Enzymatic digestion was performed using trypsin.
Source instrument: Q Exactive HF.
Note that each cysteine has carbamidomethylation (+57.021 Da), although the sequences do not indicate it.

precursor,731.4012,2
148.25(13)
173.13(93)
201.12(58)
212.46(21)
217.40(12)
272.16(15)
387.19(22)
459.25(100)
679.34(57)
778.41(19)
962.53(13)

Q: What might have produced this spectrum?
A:
  TVADIALVGYPSAGK	99%

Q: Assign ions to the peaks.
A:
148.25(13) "?"
173.13(93) "a2"
201.12(58) "b2"
212.46(21) "?"
217.40(12) "?"
272.16(15) "b3"
387.19(22) "b4"
459.25(100) "y5"
679.34(57) "y7"
778.41(19) "y8"
962.53(13) "y10"